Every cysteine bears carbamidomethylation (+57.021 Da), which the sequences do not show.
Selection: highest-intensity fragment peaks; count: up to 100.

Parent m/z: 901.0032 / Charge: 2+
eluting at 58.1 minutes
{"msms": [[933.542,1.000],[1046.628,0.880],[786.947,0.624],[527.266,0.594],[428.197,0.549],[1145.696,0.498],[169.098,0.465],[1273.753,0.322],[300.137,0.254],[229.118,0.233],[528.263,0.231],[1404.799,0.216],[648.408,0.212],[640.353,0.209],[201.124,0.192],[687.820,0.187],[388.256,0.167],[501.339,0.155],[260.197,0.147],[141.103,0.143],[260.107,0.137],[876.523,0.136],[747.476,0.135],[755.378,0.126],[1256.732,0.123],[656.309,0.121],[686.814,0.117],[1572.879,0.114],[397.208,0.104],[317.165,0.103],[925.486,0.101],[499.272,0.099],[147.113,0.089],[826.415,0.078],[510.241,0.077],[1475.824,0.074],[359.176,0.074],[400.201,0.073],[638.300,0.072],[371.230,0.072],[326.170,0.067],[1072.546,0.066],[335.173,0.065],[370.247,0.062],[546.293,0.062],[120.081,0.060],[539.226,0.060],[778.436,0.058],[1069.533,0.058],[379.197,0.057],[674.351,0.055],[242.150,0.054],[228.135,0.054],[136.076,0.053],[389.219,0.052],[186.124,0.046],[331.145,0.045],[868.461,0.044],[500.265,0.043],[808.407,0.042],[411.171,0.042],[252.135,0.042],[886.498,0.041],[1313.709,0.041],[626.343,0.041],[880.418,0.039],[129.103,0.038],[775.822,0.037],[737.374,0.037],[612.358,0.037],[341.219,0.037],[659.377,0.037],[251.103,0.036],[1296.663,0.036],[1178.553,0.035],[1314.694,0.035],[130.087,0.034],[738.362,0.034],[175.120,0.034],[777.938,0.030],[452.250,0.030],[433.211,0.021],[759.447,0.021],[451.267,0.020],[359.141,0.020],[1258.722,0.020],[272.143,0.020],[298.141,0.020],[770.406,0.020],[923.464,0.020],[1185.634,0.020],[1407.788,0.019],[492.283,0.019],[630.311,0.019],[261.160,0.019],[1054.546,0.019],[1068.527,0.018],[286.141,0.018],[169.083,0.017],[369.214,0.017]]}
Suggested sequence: VEPAMQVIGEVFLQIK
Probability correct: 99%
Theoretical neutral mass: 1799.9855 Da | Intensity explained: 80% | Species: Homo sapiens | Order not shown by the fragments: V1-E2
Annotation:
F immonium 120.081
y1-H2O 129.103
y1-NH3 130.087
int PA-CO 141.103
y1 147.113
int PA 169.098
a2 201.124
int QV 228.135
b2 229.118
int LQ 242.150
int MQ 260.107
y2 260.197
int FL 261.160
int GEV 286.141
int EPA 298.141
int PAM 300.137
b3 326.170
int AMQ 331.145
int QVI 341.219
int MQV 359.176
a4 369.214
y3-H2O 370.247
y3-NH3 371.230
b4-H2O 379.197
y3 388.256
int FLQ 389.219
b4 397.208
int PAMQ 428.197
int GEVF 433.211
y4 501.339
b5-H2O 510.241
int PAMQV 527.266
b6-H2O 638.300
int PAMQVI 640.353
y5 648.408
b6 656.309
y6 747.476
b7 755.378
y14-H2O^2+ 777.938
y14-NH3^2+ 778.436
y14^2+ 786.947
b8 868.461
y7 876.523
b9 925.486
y8 933.542
y9 1046.628
y10 1145.696
y11-NH3 1256.732
y11 1273.753
y12 1404.799
y13 1475.824
y14 1572.879

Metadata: Sample origin: Homo sapiens. For these spectra the fragmentation method was HCD.